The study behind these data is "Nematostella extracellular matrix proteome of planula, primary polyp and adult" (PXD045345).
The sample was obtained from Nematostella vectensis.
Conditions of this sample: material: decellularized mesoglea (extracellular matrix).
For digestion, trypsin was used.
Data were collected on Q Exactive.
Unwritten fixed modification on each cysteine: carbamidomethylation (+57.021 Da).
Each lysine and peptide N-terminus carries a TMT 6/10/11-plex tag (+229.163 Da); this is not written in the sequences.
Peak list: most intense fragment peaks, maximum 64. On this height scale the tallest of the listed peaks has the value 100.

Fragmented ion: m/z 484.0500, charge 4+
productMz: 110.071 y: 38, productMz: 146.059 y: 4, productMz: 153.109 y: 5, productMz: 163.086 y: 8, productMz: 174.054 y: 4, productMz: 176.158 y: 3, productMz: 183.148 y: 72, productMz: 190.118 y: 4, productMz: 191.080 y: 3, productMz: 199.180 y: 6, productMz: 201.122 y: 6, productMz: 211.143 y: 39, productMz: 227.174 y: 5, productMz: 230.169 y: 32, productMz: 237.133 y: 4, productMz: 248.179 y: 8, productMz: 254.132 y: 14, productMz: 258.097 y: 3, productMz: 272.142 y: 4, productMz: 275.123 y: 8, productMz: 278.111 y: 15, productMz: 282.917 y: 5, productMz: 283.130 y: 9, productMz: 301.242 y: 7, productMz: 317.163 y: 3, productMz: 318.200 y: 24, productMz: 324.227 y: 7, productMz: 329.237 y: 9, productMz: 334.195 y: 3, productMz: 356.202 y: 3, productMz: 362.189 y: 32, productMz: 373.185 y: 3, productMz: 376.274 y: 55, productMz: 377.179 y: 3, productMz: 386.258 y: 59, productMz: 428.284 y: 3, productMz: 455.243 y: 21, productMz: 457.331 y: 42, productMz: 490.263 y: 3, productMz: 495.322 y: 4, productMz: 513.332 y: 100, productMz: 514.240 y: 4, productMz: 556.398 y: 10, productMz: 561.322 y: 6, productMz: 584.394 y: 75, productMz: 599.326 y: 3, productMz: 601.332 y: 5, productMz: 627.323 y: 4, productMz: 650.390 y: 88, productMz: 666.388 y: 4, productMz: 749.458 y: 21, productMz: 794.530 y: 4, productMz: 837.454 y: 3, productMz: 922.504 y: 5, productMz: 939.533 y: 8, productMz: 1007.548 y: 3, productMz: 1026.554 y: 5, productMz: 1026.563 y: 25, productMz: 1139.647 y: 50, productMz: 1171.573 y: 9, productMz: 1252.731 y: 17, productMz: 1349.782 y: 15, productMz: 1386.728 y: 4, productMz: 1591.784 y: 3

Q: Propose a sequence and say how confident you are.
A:
* VGVVPIISW(+3.99)VHHK | highly likely

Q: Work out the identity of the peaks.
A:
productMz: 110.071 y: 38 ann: imm(H), productMz: 146.059 y: 4 ann: unknown, productMz: 153.109 y: 5 ann: unknown, productMz: 163.086 y: 8 ann: unknown, productMz: 174.054 y: 4 ann: unknown, productMz: 176.158 y: 3 ann: unknown, productMz: 183.148 y: 72 ann: PI-CO internal, productMz: 190.118 y: 4 ann: unknown, productMz: 191.080 y: 3 ann: unknown, productMz: 199.180 y: 6 ann: II-CO internal, productMz: 201.122 y: 6 ann: IS internal, productMz: 211.143 y: 39 ann: PI internal, productMz: 227.174 y: 5 ann: II internal, productMz: 230.169 y: 32 ann: tag ion, productMz: 237.133 y: 4 ann: VH internal, productMz: 248.179 y: 8 ann: unknown, productMz: 254.132 y: 14 ann: unknown, productMz: 258.097 y: 3 ann: unknown, productMz: 272.142 y: 4 ann: unknown, productMz: 275.123 y: 8 ann: HH internal, productMz: 278.111 y: 15 ann: SW(+3.99) internal, productMz: 282.917 y: 5 ann: unknown, productMz: 283.130 y: 9 ann: unknown, productMz: 301.242 y: 7 ann: a1, productMz: 317.163 y: 3 ann: unknown, productMz: 318.200 y: 24 ann: unknown, productMz: 324.227 y: 7 ann: PII internal, productMz: 329.237 y: 9 ann: b1, productMz: 334.195 y: 3 ann: unknown, productMz: 356.202 y: 3 ann: unknown, productMz: 362.189 y: 32 ann: unknown, productMz: 373.185 y: 3 ann: unknown, productMz: 376.274 y: 55 ann: y1, productMz: 377.179 y: 3 ann: SW(+3.99)V internal, productMz: 386.258 y: 59 ann: b2, productMz: 428.284 y: 3 ann: unknown, productMz: 455.243 y: 21 ann: unknown, productMz: 457.331 y: 42 ann: a3, productMz: 490.263 y: 3 ann: ISW(+3.99)V internal, productMz: 495.322 y: 4 ann: y2-H2O, productMz: 513.332 y: 100 ann: y2, productMz: 514.240 y: 4 ann: SW(+3.99)VH internal, productMz: 556.398 y: 10 ann: a4, productMz: 561.322 y: 6 ann: y7-H2O^2+, productMz: 584.394 y: 75 ann: b4, productMz: 599.326 y: 3 ann: unknown, productMz: 601.332 y: 5 ann: PIISW(+3.99) internal, productMz: 627.323 y: 4 ann: unknown, productMz: 650.390 y: 88 ann: y3, productMz: 666.388 y: 4 ann: y9-H2O^2+, productMz: 749.458 y: 21 ann: y4, productMz: 794.530 y: 4 ann: b6, productMz: 837.454 y: 3 ann: unknown, productMz: 922.504 y: 5 ann: y5-NH3, productMz: 939.533 y: 8 ann: y5, productMz: 1007.548 y: 3 ann: unknown, productMz: 1026.554 y: 5 ann: unknown, productMz: 1026.563 y: 25 ann: y6, productMz: 1139.647 y: 50 ann: y7, productMz: 1171.573 y: 9 ann: unknown, productMz: 1252.731 y: 17 ann: y8, productMz: 1349.782 y: 15 ann: y9, productMz: 1386.728 y: 4 ann: unknown, productMz: 1591.784 y: 3 ann: unknown

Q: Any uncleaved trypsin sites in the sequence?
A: It has none.

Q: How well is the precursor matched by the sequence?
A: The calculated m/z is 484.0501, so the error is -0.3 ppm.

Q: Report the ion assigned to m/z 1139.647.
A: The peak at m/z 1139.647 belongs to y7, i.e. the last 7 residues (ISWVHHK), charge 1+.

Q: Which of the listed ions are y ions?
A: y1, y2, y3, y4, y5, y6, y7, y8 and y9.